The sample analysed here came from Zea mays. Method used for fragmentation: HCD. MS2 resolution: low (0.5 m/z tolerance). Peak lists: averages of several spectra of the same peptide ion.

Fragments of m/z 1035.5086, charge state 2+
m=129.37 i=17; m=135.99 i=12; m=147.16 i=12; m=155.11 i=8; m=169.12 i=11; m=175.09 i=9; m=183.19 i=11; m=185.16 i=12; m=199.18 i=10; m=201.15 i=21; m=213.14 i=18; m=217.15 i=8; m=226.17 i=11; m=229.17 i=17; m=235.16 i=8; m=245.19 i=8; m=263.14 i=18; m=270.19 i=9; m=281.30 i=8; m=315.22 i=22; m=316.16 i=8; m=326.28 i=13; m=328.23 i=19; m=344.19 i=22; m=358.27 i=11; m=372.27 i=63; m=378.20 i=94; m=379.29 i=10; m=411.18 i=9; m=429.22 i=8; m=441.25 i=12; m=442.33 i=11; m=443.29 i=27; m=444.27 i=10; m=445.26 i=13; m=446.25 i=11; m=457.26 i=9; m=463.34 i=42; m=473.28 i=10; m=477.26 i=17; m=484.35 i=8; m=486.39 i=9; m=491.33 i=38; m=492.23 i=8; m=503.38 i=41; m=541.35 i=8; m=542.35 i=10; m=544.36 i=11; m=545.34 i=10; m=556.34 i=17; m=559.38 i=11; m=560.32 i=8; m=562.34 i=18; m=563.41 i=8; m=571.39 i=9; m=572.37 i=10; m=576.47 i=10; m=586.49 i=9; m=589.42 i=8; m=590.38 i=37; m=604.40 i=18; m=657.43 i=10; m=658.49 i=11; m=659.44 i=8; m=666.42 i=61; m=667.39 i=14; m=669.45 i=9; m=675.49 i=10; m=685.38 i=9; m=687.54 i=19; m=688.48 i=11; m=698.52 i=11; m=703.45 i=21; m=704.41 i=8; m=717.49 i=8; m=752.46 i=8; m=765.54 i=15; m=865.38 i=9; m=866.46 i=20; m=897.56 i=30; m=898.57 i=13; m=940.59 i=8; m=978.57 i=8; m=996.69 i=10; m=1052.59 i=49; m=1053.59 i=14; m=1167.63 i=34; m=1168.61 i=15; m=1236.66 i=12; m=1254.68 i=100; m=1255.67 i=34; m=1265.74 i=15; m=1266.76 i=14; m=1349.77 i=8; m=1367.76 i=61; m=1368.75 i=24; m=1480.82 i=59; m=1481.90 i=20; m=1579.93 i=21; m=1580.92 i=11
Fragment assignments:
147.16  y1 +K
315.22  y3 +PA
372.27  y4 +G
503.38  y5 +M
666.42  y6 +Y
765.54  y7 +V
866.46  y8 +T
1052.59  y10 +GE
1167.63  y11 +D
1254.68  y12 +S
1367.76  y13 +L
1480.82  y14 +L
1579.93  y15 +V
263.14  b2 +FD
378.20  b3 +D
491.33  b4 +I
590.38  b5 +V
703.45  b6 +L
978.57  y9-NH3
1236.66  y12-H2O
1349.77  y13-H2O
245.19  b2-H2O
473.28  b4-H2O
572.37  b5-H2O
685.38  b6-H2O
235.16  a2
463.34  a4
562.34  a5
675.49  a6
379.29  b3 isotope
492.23  b4 isotope
667.39  y6 isotope
704.41  b6 isotope
1053.59  y10 isotope
1168.61  y11 isotope
1255.67  y12 isotope
1368.75  y13 isotope
1481.90  y14 isotope
1580.92  y15 isotope
Rank 1: FDDIVLLSDGETVYMGPAK (confidence 99%)
PTMs: none; Intensity explained: 60%; Bonds covered: 15 of 18; Order taken from the database: F1-D2, G10-E11, P17-A18